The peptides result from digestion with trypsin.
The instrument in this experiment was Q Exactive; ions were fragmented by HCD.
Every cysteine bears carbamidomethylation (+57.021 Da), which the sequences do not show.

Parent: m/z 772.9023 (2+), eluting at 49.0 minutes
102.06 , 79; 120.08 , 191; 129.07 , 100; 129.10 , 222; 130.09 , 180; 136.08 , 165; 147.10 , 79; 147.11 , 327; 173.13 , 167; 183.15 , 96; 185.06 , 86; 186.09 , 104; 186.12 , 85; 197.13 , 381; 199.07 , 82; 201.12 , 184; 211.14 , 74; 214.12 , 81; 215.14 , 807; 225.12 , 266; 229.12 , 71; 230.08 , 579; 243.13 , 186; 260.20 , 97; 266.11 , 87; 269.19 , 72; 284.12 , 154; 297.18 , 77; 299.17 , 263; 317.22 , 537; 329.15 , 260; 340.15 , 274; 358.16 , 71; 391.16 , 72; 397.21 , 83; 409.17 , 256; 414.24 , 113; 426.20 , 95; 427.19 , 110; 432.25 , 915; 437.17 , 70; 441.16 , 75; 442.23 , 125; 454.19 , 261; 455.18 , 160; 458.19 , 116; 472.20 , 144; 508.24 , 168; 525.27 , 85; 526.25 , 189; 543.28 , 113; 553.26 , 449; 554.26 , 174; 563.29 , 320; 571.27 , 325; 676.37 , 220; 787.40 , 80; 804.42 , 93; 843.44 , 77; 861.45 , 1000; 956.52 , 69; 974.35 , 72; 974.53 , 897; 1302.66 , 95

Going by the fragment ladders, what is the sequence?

The neutral mass calculated from the precursor m/z 772.9023 and charge 2+ is 1543.790 Da.

y ions: C-terminus first, starting mass water plus a proton (19.018):
y1 147.11: +128.09 = K
y2 260.20: +113.09 = L/I
y3 317.22: +57.02 = G
y4 432.25: +115.03 = maybe D
y5 563.29: +131.04 = M
y6 676.37: +113.08 = L/I
y7 804.42: +128.05 = Q
y8 861.45: +57.03 = G
y9 974.53: +113.08 = L/I
y(n) 1302.66: +328.13 = a gap, not read here
Between the last y ion and the whole peptide (MH+): 242.14 = a gap that may be E + L/I, or K + N (this step gives no order)

b ladder as read from the N-terminus, with a proton (1.007) as the base:
b2 243.13: +242.12 = a gap that may be E + L/I, or K + N (this step gives no order)
b3 358.16: +115.03 = D
b4 472.20: +114.04 = N
b5 571.27: +99.07 = V

These steps get as far as [gap 242.12]DNVLGQLM[gap 115.03]GLK, leaving the gaps open. Read L as L or I.

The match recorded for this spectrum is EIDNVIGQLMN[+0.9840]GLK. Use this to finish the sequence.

242.12: EI, 242.127 by calculation
115.03: N[+0.9840], 115.027 by calculation
Peptide mass: 1543.792 Da (calculated).

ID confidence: secure
Peak identities: y1+ = 147.11, y2+ = 260.20, y3+ = 317.22, y4+ = 432.25, y5+ = 563.29, y6+ = 676.37, y7+ = 804.42, y8+ = 861.45, y9+ = 974.53, y12+ = 1302.66, b2+ = 243.13, b3+ = 358.16, b4+ = 472.20, b5+ = 571.27, y1-H2O+ = 129.10, y1-NH3+ = 130.09, y4-H2O+ = 414.24, y7-NH3+ = 787.40, b2-H2O+ = 225.12, b3-H2O+ = 340.15, b4-H2O+ = 454.19, b4-NH3+ = 455.18, b5-H2O+ = 553.26, a1+ = 102.06, a2+ = 215.14, a5+ = 543.28, internal-GQ = 186.09, internal-NV-CO = 186.12, internal-ID-CO = 201.12, internal-NV = 214.12, internal-ID = 229.12, internal-DN = 230.08, internal-IGQ = 299.17, internal-DNV = 329.15, internal-IDNV = 442.23